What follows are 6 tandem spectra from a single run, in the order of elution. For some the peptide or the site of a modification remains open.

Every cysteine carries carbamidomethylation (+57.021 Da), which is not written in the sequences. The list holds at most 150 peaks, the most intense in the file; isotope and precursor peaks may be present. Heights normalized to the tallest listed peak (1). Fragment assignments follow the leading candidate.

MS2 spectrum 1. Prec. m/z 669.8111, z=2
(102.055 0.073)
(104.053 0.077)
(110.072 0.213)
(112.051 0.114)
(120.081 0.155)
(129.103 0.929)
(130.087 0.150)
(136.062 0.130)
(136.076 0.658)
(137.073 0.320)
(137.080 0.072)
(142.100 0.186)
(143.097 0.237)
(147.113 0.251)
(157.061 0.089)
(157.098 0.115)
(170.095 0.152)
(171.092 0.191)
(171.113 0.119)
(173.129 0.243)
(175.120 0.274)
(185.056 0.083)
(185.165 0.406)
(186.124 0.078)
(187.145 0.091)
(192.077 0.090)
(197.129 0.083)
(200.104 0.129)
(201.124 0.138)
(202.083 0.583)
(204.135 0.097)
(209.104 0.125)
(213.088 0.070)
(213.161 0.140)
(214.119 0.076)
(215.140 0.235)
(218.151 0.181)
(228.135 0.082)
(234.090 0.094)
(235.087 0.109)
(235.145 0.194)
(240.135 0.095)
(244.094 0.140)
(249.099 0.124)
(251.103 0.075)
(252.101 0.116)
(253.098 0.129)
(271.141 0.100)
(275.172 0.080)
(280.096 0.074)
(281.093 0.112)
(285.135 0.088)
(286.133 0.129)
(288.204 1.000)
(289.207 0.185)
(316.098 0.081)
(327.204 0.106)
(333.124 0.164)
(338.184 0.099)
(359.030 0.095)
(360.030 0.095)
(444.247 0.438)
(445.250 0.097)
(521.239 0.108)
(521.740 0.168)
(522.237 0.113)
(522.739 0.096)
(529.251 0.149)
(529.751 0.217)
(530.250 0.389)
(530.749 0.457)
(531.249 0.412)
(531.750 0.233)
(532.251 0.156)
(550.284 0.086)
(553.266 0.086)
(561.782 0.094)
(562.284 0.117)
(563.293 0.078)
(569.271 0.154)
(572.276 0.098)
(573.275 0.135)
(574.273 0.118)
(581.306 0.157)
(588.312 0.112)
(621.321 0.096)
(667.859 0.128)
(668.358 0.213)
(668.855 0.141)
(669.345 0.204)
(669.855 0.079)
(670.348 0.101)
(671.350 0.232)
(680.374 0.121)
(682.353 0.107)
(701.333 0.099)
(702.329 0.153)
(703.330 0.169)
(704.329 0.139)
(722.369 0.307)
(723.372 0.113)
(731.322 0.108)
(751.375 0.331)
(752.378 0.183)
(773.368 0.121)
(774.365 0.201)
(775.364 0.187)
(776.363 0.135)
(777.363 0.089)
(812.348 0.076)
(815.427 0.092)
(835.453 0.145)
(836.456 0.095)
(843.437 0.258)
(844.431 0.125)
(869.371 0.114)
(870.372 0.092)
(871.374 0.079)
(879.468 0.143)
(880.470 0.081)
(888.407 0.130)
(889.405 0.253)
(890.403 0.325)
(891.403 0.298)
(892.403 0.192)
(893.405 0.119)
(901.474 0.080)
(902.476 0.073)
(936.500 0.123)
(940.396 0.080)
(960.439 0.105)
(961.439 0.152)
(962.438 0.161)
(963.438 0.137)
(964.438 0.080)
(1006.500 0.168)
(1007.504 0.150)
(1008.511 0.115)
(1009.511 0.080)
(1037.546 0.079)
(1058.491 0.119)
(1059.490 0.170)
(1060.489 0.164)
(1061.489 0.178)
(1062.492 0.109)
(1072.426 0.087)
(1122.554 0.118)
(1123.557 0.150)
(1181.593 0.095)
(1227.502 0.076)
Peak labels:
mz,ion
129.103,y1-H2O
136.076,immonium Y
202.083,b2
444.247,y4
843.437,y7
147.113,y1
110.072,immonium H
218.151,y2
1006.500,y8
333.124,b3
581.306,y5
569.271,y9^2+
130.087,y1-NH3
1007.504,y8 13C
201.124,y2-NH3
680.374,y6
1008.511,y8 13C2
445.250,y4 13C
185.056,b2-NH3
316.098,b3-NH3
1009.511,y8 13C3
104.053,immonium M
102.055,immonium E
137.080,immonium Y 13C
Proposed peptides: {"SNMYYVHPEAK": 0.99}
Modified residues: none; Neutral mass: 1337.608 Da

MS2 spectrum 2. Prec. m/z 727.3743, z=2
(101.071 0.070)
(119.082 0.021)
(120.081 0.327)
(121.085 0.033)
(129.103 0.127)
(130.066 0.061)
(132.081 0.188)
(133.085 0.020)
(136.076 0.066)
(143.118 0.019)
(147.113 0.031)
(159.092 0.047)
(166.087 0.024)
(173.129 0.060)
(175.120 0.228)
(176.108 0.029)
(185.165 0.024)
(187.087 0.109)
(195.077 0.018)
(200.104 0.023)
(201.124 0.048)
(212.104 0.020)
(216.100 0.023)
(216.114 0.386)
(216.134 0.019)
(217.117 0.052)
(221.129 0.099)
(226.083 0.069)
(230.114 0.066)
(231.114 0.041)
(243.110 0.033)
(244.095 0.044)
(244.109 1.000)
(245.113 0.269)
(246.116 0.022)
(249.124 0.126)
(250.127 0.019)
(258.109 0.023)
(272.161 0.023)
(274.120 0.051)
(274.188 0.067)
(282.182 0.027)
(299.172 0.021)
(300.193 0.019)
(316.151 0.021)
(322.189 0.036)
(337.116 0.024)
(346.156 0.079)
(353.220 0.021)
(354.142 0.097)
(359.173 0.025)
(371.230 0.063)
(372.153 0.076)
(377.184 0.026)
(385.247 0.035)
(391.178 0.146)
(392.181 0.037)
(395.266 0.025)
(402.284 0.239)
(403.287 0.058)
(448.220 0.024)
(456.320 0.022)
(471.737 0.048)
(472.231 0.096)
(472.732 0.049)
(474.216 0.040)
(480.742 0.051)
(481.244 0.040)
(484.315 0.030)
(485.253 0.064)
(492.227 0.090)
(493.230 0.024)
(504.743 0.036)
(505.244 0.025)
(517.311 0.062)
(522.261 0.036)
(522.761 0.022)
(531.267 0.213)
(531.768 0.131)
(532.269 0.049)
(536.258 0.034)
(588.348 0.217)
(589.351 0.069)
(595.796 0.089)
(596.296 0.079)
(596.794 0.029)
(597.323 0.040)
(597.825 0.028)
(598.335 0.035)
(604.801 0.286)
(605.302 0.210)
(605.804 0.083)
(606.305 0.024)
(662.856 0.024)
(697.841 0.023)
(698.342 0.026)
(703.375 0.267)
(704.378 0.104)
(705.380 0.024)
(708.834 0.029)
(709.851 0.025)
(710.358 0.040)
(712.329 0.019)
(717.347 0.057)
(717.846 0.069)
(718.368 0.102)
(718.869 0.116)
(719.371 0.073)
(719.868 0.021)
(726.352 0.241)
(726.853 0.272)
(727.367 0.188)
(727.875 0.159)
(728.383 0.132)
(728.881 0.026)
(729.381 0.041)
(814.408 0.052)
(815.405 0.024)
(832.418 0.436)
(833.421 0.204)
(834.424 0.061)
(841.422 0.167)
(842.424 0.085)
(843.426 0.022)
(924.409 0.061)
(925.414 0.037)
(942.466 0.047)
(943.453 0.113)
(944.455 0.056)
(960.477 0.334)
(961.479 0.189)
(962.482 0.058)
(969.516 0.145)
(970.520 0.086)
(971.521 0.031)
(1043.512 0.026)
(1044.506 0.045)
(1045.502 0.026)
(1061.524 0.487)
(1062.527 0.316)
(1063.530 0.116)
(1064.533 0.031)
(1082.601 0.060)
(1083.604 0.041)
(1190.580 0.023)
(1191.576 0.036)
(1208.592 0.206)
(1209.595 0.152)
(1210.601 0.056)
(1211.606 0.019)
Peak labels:
mz,ion
120.081,immonium F
175.120,y1
841.422,y6
718.869,parent-NH3^2+
718.368,parent-H2O^2+
354.142,b3-H2O
842.424,y6 13C
372.153,b3
719.371,parent-NH3^2+ 13C
101.071,immonium Q
226.083,b2-H2O
136.076,immonium Y
485.253,y3
1082.601,y8
244.095,b2
1083.604,y8 13C
597.323,y9-NH3^2+
322.189,y2
598.335,y4
121.085,immonium F 13C
597.825,y9-NH3^2+ 13C
662.856,y10^2+
216.100,a2
843.426,y6 13C2
719.868,parent-NH3^2+ 13C2
Proposed peptides: {"ENQLKDQIYFR": 0.98}
Modified residues: none; Neutral mass: 1452.734 Da
Further peaks fit a co-eluting peptide: GWFTQEDADKVR [z=2] - b2 244.109, y2 274.188, b3 391.178, y3 402.284, b4 492.227, y4 517.311, y5 588.348, y6 703.375, y7 832.418, y8 960.477, y9 1061.524, y10 1208.592

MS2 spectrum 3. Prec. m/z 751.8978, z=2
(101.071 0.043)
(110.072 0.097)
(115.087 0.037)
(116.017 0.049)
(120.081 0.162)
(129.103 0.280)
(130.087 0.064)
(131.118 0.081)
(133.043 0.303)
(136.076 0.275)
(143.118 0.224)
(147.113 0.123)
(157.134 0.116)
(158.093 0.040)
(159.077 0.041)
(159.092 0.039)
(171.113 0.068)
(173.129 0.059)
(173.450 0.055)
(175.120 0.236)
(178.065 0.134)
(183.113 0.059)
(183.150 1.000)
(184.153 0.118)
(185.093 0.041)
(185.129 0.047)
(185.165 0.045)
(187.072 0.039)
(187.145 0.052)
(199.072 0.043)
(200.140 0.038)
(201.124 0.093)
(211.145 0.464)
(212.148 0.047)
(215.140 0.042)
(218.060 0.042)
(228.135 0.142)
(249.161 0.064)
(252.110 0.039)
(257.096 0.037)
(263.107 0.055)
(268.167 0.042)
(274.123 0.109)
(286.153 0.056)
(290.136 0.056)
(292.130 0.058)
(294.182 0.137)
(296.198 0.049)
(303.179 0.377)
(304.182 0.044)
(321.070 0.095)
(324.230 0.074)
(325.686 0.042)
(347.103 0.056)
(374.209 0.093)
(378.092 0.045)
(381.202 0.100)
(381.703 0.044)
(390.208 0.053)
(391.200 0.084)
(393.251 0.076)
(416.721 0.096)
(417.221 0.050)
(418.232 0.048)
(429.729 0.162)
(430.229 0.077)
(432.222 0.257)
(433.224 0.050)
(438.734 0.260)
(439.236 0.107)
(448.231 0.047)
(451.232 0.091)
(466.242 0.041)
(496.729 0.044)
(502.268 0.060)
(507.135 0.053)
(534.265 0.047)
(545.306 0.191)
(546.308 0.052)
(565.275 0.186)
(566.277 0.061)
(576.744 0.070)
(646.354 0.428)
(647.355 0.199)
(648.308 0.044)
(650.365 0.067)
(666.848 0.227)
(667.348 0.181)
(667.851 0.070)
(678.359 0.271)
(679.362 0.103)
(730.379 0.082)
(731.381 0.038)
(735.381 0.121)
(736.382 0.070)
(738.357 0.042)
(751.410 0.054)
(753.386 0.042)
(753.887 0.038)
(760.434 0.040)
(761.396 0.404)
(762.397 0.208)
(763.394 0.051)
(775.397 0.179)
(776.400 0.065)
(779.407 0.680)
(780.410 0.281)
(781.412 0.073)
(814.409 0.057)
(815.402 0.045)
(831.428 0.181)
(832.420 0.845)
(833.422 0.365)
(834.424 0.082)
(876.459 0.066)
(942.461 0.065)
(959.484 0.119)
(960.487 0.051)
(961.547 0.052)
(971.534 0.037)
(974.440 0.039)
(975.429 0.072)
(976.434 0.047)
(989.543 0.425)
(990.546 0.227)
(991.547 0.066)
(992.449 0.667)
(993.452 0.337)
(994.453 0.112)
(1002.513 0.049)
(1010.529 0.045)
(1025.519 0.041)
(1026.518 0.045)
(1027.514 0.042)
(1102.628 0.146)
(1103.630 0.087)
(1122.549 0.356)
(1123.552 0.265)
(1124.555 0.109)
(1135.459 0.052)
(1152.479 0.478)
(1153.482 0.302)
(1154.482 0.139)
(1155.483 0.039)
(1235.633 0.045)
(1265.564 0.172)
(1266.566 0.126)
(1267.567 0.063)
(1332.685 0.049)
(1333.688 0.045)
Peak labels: -
Proposed peptides: unidentified
Neutral mass: 1501.781 Da

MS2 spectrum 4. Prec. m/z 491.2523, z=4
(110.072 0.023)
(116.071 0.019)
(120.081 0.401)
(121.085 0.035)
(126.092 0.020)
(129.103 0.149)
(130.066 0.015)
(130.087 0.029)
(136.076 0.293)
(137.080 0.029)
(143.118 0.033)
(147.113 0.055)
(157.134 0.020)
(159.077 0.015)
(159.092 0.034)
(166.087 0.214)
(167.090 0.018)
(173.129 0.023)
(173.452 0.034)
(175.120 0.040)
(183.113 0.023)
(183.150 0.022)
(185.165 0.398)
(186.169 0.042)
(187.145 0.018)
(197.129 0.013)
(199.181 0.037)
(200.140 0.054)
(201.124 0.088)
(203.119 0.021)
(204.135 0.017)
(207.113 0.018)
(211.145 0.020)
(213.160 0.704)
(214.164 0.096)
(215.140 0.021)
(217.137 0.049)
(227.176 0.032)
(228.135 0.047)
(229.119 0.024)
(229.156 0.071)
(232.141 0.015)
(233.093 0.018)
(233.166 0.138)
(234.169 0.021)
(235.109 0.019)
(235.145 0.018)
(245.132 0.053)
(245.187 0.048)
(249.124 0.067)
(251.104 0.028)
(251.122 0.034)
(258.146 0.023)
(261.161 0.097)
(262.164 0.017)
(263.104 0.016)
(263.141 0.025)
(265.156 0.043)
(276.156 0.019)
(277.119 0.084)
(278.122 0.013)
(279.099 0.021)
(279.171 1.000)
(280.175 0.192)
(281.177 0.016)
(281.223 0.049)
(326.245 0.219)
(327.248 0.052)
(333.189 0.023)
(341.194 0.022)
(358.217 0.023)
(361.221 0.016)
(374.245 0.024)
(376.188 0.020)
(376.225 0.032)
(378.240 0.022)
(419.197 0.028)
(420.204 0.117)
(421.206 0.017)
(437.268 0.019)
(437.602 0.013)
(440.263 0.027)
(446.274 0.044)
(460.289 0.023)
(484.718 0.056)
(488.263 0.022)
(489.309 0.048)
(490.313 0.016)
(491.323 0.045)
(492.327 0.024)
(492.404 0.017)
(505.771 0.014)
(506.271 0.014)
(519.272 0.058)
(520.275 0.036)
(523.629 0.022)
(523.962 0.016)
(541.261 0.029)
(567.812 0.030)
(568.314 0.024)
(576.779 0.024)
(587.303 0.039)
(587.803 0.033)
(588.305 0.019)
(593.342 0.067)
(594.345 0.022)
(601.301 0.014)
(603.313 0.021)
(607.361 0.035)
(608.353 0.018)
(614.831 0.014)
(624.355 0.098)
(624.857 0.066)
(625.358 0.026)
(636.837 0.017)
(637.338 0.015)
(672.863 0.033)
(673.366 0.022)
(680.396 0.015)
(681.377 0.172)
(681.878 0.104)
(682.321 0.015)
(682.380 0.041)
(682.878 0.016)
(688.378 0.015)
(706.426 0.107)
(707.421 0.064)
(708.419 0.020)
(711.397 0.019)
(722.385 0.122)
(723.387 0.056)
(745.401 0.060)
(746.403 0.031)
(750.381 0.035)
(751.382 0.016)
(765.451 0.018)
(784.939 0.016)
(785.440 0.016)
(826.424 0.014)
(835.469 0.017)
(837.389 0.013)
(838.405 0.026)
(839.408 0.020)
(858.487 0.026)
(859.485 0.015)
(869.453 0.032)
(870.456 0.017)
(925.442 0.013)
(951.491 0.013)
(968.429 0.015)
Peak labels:
mz,ion
120.081,immonium F
136.076,immonium Y
129.103,y1-H2O
745.401,y7
147.113,y1
121.085,immonium F 13C
746.403,y7 13C
137.080,immonium Y 13C
130.087,y1-NH3
251.104,a2
858.487,y8
110.072,immonium H
488.263,y4
341.194,y3
523.629,y14^3+
279.099,b2
204.135,y2
523.962,y14^3+ 13C
785.440,y14^2+ 13C
784.939,y14^2+
688.378,y6
859.485,y8 13C
Proposed peptides: {"YDDPNRPFVLGSLFHGK": 0.95}
Modified residues: none; Neutral mass: 1960.980 Da
Further peaks fit a co-eluting peptide: LFDFVVSR [z=2] - y1 175.120, b2 261.161, y3 361.221, b3 376.188, y4 460.289, y5 607.361, y6 722.385, y7 869.453

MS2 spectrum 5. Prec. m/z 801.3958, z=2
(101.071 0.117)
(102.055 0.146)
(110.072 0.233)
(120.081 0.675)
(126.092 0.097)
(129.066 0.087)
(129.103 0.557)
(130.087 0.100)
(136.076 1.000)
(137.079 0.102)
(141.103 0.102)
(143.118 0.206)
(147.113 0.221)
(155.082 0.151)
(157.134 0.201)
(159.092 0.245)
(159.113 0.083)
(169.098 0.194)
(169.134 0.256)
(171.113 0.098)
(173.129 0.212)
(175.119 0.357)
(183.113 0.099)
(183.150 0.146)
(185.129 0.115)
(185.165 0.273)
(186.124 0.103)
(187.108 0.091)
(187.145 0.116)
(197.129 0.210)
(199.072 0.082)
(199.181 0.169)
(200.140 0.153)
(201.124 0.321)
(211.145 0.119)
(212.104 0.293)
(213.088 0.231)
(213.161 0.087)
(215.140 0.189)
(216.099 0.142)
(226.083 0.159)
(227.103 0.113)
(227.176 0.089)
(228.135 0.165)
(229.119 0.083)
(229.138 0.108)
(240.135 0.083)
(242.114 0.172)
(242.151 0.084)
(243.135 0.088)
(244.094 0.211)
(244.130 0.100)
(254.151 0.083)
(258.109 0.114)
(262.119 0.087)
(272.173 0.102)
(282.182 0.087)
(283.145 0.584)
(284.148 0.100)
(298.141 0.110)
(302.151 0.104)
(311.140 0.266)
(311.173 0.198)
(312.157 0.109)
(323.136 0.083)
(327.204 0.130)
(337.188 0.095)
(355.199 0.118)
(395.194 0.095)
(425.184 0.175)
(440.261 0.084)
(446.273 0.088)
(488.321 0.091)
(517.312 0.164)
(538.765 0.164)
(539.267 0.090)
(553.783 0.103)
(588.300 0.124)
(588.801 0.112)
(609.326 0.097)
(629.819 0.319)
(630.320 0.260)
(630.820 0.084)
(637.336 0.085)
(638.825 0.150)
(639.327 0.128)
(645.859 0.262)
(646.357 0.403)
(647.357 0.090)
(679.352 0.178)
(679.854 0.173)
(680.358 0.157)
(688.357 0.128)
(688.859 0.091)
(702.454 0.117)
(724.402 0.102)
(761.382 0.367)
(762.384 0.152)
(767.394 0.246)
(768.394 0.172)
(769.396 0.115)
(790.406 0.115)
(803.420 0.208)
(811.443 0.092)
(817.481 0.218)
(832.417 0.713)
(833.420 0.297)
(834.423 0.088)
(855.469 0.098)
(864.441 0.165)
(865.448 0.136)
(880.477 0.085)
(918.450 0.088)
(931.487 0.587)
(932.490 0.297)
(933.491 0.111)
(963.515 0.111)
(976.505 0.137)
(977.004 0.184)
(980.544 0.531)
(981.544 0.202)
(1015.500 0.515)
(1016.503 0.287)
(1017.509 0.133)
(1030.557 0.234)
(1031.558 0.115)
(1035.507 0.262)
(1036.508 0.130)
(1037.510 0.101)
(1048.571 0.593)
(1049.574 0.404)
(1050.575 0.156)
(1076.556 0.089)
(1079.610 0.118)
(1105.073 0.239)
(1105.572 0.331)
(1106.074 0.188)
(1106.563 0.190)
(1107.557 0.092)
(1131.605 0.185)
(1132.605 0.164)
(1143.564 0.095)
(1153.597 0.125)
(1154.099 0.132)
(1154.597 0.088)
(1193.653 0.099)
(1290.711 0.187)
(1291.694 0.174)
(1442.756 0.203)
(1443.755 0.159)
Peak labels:
mz,ion
136.076,immonium Y
120.081,immonium F
1048.571,y10
283.145,a2
129.103,y1-H2O
1049.574,y10 13C
311.140,b2
767.394,y7
1030.557,y10-H2O
147.113,y1
425.184,b3
768.394,y7 13C
1050.575,y10 13C2
102.055,immonium E
1031.558,y10-H2O 13C
769.396,y7 13C2
298.141,internal EAP
137.079,immonium Y 13C
284.148,a2 13C
130.087,y1-NH3
609.326,y5
282.182,internal APL
880.477,y8
Proposed peptides: {"YFNEAPLSASDFLK": 0.75, "none of these": 0.25}
Neutral mass: 1600.777 Da

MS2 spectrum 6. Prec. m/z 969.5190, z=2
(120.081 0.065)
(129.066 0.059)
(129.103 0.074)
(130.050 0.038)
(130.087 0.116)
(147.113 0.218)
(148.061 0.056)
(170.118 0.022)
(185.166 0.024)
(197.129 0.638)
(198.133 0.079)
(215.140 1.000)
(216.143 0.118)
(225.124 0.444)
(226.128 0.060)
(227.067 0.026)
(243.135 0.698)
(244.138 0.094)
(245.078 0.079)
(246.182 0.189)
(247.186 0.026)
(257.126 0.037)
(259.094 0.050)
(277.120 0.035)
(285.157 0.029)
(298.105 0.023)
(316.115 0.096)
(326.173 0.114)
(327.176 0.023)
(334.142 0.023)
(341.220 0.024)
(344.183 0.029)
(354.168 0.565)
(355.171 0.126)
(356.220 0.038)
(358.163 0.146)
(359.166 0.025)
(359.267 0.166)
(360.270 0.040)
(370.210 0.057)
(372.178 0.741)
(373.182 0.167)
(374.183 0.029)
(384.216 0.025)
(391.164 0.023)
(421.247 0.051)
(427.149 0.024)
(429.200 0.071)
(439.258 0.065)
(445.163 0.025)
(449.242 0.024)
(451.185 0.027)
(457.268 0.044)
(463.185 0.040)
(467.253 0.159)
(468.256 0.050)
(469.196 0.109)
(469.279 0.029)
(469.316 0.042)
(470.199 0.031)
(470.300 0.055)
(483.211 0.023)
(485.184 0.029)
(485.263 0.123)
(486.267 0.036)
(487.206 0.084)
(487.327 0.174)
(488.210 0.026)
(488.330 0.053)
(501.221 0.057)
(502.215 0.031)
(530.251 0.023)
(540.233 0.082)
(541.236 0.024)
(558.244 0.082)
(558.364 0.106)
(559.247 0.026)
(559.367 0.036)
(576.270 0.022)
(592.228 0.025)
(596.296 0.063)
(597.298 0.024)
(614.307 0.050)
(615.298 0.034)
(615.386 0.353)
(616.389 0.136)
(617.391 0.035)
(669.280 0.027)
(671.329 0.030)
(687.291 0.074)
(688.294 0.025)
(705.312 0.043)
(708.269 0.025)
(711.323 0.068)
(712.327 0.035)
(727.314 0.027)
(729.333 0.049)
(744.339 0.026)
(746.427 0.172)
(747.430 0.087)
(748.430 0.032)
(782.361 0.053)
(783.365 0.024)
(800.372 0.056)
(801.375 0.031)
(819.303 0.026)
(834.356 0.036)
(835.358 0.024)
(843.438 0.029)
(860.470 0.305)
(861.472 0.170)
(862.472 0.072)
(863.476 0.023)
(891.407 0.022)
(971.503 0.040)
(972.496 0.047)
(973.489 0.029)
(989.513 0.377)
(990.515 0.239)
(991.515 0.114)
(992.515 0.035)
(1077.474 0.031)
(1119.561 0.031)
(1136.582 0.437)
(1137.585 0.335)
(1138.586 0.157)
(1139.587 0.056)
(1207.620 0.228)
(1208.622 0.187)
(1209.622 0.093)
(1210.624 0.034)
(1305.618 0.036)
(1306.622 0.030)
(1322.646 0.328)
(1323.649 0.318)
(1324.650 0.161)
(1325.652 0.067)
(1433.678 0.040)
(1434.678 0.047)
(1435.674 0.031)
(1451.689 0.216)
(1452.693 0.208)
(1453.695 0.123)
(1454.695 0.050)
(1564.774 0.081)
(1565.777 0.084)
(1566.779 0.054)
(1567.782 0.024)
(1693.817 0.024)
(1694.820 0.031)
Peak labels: -
Proposed peptides: unidentified
Neutral mass: 1937.023 Da
Several fragments fit a peptide of similar m/z: EIELEDAFENMGAQLVK [z=2] - y1 147.113, b2 243.135, y2 246.182, y3 359.267, b3 372.178, b4 485.263, y4 487.327, y5 558.364, b5 614.307, y6 615.386, b6 729.333, y7 746.427, b7 800.372, y8 860.470, y9 989.513, y10 1136.582, y11 1207.620, y12 1322.646, y13 1451.689, y14 1564.774, y15 1693.817

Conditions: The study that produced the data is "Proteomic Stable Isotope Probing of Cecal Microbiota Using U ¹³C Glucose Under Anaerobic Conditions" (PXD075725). Proteins extracted from anaerobic cultures, FASP trypsin digestion (30 kDa filters), desalted; 1 µg peptides on XSelect CSH C18 nanoLC, 90 min gradient, Orbitrap Fusion DDA, HCD MS2 at 30,000 resolution, 5 m/z isolation window. Sample conditions: organism: mouse cecal microbiota; treatment: 100% U-13C glucose labelling; medium: deoxygenated M9 medium with 0.3 g/L sodium thioglycolate; setting: anaerobic incubation. Enzyme used for proteolysis: trypsin. MS2 spectra: HCD, acquired on Orbitrap Fusion Lumos.